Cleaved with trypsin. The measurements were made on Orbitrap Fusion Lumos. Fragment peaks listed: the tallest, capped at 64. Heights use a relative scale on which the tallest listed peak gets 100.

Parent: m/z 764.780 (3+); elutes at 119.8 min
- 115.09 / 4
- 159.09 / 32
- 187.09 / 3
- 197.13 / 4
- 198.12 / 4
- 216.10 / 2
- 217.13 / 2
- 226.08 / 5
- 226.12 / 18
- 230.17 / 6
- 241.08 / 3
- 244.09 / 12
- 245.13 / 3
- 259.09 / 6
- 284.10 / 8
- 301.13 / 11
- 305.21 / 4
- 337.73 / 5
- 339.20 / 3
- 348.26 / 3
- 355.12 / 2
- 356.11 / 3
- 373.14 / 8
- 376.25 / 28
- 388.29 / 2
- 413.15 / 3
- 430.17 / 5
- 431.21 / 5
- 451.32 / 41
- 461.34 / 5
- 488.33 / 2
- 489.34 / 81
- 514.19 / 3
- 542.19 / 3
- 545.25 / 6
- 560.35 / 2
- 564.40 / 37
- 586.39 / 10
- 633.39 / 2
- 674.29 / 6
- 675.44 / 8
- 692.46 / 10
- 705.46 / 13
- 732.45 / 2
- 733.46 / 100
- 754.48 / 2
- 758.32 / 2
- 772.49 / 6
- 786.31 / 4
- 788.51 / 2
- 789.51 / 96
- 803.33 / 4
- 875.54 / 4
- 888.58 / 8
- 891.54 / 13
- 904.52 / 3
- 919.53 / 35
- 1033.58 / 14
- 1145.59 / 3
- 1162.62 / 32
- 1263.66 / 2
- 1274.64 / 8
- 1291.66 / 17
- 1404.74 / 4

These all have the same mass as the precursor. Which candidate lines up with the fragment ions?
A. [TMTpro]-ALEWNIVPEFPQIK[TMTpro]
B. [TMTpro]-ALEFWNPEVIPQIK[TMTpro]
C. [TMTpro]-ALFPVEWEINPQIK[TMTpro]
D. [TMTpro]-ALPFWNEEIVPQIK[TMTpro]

D: [TMTpro]-ALPFWNEEIVPQIK[TMTpro]. Matched b and y ion counts: 6 for A, 8 for B, 7 for C and 14 for D.

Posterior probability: 99%
Fragment matches: [(159.09, "Imm-W"), (197.13, "VP internal"), (198.12, "PQ-28 internal"), (216.10, "NE-28 internal"), (217.13, "PF-28 internal"), (226.08, "NE-18 internal"), (226.12, "PQ internal"), (241.08, "EE-18 internal"), (244.09, "NE internal"), (245.13, "PF internal"), (259.09, "EE internal"), (301.13, "WN internal"), (305.21, "whole tag"), (339.20, "PQI internal"), (348.26, "a1"), (355.12, "NEE-18 internal"), (373.14, "NEE internal"), (376.25, "b1"), (430.17, "WNE internal"), (431.21, "PFW internal"), (451.32, "y1"), (461.34, "a2"), (489.34, "b2"), (545.25, "PFWN internal"), (564.40, "y2"), (586.39, "b3"), (674.29, "PFWNE internal"), (675.44, "y3-17"), (692.46, "y3"), (705.46, "a4"), (733.46, "b4"), (772.49, "y4-17"), (789.51, "y4"), (803.33, "PFWNEE internal"), (888.58, "y5"), (891.54, "a5"), (919.53, "b5"), (1033.58, "b6"), (1145.59, "b7-17"), (1162.62, "b7"), (1263.66, "a8"), (1274.64, "b8-17"), (1291.66, "b8"), (1404.74, "b9")]